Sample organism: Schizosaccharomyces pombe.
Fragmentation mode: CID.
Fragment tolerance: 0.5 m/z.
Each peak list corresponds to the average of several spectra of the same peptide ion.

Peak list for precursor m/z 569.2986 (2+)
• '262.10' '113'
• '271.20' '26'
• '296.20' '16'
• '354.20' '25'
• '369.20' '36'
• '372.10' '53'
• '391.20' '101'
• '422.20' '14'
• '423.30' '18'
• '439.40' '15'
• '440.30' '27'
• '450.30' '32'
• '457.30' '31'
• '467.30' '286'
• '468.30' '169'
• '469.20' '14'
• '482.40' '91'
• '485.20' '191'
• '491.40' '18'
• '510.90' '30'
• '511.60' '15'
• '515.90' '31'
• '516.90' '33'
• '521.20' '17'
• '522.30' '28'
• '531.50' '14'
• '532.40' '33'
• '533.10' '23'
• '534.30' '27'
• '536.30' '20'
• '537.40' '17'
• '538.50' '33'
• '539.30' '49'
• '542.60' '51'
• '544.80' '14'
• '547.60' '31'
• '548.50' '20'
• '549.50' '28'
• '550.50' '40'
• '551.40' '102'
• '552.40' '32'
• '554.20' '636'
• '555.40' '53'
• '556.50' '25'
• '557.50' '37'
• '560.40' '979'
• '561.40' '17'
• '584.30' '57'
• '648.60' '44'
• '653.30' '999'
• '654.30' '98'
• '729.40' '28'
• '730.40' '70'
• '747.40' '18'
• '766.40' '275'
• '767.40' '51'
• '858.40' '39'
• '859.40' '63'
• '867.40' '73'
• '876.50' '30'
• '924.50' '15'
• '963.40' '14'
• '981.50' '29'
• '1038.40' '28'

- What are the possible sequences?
  1. VGNTLVYESR (firm)

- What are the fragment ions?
  262.10 is y2; 271.20 is b3; 354.20 is b4-18; 372.10 is b4; 391.20 is y3; 467.30 is b5-18; 482.40 is y8-18^2; 485.20 is b5; 536.30 is y4-18; 554.20 is y4; 560.40 is prec-18^2; 584.30 is b6; 653.30 is y5; 654.30 is y5+i; 729.40 is b7-18; 730.40 is b7-17; 747.40 is b7; 766.40 is y6; 767.40 is y6+i; 858.40 is b8-18; 859.40 is b8-17; 867.40 is y7; 876.50 is b8; 981.50 is y8; 1038.40 is y9

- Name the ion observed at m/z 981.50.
  m/z 981.50 corresponds to y8, i.e. the last 8 residues (NTLVYESR), charge 1+.

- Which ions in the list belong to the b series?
  b3, b4, b5, b6, b7 and b8.

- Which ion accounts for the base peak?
  That peak, m/z 653.30, is y5: the last 5 residues (VYESR), charge 1+.